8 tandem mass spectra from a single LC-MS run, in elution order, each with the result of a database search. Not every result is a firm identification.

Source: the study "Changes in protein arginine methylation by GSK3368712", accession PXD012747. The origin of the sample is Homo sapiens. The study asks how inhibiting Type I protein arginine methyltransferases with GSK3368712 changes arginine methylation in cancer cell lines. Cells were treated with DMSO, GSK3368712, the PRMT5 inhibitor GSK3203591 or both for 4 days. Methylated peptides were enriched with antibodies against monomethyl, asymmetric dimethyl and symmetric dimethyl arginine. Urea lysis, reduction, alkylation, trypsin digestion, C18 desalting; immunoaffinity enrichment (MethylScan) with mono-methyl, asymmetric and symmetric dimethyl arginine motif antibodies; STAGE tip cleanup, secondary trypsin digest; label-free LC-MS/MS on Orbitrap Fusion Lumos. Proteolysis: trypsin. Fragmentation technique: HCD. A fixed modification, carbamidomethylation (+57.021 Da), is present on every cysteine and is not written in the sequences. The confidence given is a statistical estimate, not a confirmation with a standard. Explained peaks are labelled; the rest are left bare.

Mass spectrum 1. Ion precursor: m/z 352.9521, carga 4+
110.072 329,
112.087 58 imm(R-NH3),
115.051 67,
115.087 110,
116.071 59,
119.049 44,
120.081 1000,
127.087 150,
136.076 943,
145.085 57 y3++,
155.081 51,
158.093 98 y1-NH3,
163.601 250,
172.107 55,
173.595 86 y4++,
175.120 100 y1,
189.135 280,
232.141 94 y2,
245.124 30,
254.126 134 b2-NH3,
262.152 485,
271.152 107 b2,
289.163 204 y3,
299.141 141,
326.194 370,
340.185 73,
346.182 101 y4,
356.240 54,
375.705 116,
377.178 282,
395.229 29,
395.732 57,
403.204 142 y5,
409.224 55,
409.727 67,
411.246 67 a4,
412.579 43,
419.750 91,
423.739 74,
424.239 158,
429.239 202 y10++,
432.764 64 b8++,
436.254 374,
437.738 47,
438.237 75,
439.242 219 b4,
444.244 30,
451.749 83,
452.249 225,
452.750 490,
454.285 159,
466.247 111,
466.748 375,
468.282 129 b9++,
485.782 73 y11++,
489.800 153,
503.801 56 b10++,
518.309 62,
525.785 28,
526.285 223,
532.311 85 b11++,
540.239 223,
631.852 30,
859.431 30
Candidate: NRPAIAR[+28.0313]GAAGGGGR [very likely, 85%]
From protein: THO complex subunit 4 (ALYREF, Q86V81)
Position in protein: 57-71
Protein's organism: Homo sapiens

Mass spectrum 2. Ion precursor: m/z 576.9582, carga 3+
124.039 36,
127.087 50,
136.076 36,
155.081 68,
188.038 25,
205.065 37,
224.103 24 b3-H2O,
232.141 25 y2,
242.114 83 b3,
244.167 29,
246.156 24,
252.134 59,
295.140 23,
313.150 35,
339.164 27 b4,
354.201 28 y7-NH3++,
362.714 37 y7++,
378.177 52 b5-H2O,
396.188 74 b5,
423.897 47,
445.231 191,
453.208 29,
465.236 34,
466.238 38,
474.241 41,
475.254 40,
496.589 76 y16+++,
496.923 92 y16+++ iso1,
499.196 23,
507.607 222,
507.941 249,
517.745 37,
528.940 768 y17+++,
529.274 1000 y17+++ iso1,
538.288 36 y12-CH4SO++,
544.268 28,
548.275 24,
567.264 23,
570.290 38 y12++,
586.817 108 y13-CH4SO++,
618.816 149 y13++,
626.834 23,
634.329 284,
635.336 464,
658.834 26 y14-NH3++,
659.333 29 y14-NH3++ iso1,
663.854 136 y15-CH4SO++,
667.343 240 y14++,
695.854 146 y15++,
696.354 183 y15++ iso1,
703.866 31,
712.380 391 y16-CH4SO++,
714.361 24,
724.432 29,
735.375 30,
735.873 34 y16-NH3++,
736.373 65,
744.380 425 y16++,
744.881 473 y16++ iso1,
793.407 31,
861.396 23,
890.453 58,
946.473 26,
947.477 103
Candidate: SGPPGPPGGPGM[+15.9949]PPGGR[+28.0313]GR [long shot, 30%]

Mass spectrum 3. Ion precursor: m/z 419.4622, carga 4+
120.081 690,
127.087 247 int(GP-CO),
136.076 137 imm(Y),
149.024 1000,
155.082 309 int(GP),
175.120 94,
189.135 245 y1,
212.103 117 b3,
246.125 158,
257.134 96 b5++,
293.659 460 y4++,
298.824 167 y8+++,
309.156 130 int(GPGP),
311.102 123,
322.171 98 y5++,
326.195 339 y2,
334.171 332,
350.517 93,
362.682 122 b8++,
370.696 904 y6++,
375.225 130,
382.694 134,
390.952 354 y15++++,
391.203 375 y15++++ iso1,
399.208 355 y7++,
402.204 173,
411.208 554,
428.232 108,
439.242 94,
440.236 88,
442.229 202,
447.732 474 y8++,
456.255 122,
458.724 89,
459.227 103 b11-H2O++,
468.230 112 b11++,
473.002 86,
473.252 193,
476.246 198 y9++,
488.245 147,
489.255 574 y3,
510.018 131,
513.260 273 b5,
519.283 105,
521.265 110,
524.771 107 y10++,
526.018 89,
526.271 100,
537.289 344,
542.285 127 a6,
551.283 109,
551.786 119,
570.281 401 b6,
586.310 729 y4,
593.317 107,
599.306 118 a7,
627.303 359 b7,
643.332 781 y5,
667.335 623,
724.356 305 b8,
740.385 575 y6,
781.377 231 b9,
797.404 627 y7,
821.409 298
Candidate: GGPMR[+14.0157]GGPGPGPGPYHR[+14.0157] [very likely, 85%]
From protein: Serine/threonine-protein phosphatase 1 regulatory subunit 10 (PPP1R10, Q96QC0)
Position in protein: 689-705
Protein's organism: Homo sapiens

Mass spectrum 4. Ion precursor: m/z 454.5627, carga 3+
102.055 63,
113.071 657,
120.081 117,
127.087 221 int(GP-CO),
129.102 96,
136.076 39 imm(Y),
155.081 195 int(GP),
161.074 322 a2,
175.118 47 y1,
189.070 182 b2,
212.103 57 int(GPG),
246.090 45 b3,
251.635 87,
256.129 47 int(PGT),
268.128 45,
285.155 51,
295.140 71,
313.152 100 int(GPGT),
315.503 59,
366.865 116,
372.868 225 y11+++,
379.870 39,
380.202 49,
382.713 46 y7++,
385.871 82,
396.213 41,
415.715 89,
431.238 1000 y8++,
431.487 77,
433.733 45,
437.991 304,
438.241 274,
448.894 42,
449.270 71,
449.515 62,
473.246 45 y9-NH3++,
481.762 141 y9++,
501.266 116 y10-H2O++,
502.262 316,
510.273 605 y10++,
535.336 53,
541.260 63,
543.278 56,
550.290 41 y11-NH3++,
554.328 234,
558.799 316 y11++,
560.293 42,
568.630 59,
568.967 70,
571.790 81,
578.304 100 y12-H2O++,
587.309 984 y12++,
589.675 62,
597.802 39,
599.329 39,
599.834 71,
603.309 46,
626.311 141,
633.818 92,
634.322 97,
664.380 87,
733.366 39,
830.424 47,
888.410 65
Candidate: GMGPGTPAGYGR[+28.0313]GR [likely, 80%]

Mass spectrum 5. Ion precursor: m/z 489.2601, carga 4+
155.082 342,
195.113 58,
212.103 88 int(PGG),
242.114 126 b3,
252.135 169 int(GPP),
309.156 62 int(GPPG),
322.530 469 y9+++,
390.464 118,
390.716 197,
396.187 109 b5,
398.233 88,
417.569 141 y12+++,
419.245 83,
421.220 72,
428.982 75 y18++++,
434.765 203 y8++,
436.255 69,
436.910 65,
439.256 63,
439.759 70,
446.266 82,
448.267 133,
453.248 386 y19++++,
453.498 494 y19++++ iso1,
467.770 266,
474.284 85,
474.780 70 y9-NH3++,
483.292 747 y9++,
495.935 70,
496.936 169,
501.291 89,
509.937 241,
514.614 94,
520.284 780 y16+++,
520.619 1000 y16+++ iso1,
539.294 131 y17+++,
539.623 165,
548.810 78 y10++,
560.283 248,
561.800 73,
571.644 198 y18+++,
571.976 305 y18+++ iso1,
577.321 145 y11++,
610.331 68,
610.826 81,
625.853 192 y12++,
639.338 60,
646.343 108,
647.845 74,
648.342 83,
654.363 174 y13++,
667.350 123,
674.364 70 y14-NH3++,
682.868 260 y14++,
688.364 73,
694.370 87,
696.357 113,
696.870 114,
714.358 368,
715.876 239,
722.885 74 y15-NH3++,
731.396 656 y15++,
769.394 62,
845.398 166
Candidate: SGPPGPPGGPGMPPGGR[+28.0313]GR[+28.0313]GR [likely, 70%]; or SGPPGPPGGPGMPPGGR[+28.0313]GRGR[+28.0313] [long shot, 5%]; or SGPPGPPGGPGMPPGGRGR[+28.0313]GR[+28.0313] [long shot, 5%]
Localization is not certain.

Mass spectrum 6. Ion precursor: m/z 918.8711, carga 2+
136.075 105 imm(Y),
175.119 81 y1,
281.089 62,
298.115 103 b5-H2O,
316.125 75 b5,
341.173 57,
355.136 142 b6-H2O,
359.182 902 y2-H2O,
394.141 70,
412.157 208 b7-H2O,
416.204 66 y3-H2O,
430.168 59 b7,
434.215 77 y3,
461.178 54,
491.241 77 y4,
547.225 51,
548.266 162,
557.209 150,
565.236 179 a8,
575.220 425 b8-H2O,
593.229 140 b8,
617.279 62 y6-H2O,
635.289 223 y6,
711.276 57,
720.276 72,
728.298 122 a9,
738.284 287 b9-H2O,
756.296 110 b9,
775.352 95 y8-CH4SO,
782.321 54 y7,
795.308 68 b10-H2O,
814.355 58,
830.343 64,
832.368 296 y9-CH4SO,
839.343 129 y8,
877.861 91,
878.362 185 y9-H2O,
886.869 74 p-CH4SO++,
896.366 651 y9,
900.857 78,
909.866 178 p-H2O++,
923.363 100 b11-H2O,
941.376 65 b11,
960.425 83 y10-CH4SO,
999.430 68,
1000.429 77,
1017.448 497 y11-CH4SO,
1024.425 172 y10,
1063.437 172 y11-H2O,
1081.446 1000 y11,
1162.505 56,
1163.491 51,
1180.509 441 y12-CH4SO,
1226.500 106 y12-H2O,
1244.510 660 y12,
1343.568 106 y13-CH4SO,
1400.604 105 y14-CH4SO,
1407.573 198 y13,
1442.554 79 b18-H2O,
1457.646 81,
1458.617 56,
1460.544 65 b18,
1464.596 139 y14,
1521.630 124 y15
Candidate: GGGGSGGYYGQGGM[+15.9949]SGGGW[+15.9949]R [very likely, 90%]
From protein: Heterogeneous nuclear ribonucleoprotein H3 (HNRNPH3, P31942)
Position in protein: 324-343
Protein's organism: Homo sapiens

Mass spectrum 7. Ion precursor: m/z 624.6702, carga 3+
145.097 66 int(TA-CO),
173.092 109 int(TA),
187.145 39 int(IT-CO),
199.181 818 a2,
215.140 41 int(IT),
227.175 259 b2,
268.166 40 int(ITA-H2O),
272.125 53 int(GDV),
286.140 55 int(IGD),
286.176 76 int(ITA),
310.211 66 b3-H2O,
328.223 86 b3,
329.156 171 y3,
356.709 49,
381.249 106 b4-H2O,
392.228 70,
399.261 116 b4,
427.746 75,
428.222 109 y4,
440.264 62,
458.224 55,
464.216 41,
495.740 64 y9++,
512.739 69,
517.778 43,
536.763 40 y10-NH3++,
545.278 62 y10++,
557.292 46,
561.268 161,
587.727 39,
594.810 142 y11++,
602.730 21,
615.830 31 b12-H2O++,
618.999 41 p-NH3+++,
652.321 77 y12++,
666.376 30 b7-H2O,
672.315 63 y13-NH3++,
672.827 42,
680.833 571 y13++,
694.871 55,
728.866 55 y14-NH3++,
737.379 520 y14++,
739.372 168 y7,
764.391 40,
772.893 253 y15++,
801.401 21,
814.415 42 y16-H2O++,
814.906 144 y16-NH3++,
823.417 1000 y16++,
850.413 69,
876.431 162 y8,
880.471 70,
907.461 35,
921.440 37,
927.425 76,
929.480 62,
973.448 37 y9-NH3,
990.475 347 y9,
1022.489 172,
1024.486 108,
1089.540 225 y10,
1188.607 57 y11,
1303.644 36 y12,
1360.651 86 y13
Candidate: LITAIGDVVNHDPVVGD[-18.0106]R [very likely, 85%]
From protein: Glycogen phosphorylase, muscle form (PYGM, P00489)
Position in protein: 623-640
Protein's organism: Oryctolagus cuniculus

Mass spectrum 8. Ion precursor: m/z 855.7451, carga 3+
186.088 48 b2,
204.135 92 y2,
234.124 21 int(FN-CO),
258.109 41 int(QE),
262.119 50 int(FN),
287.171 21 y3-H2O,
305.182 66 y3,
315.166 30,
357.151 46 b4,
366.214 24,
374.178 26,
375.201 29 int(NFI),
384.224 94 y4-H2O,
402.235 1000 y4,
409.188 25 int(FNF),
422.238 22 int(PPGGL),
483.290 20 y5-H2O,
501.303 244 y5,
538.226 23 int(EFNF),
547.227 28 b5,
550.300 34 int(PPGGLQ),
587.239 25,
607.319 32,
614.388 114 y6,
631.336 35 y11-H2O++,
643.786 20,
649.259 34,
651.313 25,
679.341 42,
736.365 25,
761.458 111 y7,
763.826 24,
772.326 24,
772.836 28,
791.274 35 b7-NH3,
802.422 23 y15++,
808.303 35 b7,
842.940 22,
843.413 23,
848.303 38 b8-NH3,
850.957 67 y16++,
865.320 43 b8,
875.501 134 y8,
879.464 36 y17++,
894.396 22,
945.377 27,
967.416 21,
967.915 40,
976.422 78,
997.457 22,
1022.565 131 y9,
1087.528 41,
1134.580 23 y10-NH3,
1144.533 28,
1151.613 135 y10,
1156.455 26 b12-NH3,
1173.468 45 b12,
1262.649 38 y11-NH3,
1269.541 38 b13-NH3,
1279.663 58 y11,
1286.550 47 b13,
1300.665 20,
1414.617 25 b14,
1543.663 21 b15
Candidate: GQGNW[+3.9949]NM[+15.9949]GPPGGLQEFNFIVPTGK [very likely, 90%]
From protein: Far upstream element-binding protein 1 (FUBP1, Q96AE4)
Position in protein: 364-387
Protein's organism: Homo sapiens